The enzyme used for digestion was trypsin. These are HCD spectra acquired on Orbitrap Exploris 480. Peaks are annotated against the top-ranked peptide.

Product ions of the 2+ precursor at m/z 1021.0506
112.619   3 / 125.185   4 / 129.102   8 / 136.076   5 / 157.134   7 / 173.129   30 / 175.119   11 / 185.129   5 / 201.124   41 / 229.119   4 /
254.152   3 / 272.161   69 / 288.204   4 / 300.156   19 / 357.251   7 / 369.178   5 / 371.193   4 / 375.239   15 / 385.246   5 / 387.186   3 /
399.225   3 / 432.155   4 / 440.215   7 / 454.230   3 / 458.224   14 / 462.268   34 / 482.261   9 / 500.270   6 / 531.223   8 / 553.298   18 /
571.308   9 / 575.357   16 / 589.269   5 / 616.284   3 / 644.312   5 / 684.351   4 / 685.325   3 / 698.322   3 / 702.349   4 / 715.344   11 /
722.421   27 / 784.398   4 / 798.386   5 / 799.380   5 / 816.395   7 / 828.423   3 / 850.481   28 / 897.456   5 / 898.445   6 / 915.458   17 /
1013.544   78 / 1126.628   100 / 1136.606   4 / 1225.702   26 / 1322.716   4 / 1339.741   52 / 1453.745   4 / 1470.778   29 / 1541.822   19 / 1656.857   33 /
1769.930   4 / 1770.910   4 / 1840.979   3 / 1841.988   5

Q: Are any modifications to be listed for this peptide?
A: No, nothing to report.

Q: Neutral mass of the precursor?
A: It comes to 2040.087 Da, via (m/z − 1.00728) × 2.

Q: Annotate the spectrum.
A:
- Y immonium, 136.076
- internal AI-28, 157.134
- a2, 173.129
- y1, 175.119
- internal AI, 185.129
- b2, 201.124
- internal ID, 229.119
- b3-18, 254.152
- b3, 272.161
- y2, 288.204
- internal AID, 300.156
- a4, 357.251
- internal AIDA, 371.193
- y3, 375.239
- b4, 385.246
- internal VAID, 399.225
- internal DAMN, 432.155
- y4, 462.268
- b5-18, 482.261
- b5, 500.270
- b6-18, 553.298
- b6, 571.308
- y5, 575.357
- b7, 702.349
- y6, 722.421
- b8-18, 798.386
- b8, 816.395
- y7, 850.481
- b9-18, 897.456
- b9-17, 898.445
- b9, 915.458
- y8, 1013.544
- y9, 1126.628
- y10, 1225.702
- y11-17, 1322.716
- y11, 1339.741
- y12-17, 1453.745
- y12, 1470.778
- y13, 1541.822
- y14, 1656.857
- y15, 1769.930
- y16, 1840.979
- y16 isotope, 1841.988

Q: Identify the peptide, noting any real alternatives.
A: TVAIDAMNVIYQFLSSIR, confident, 99%

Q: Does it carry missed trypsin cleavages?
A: There are none.

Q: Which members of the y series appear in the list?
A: y1, y2, y3, y4, y5, y6, y7, y8, y9, y10, y11, y12, y13, y14, y15 and y16.

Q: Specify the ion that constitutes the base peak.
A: What appears at m/z 1126.628 is y9, namely the last 9 residues (IYQFLSSIR), charge 1+.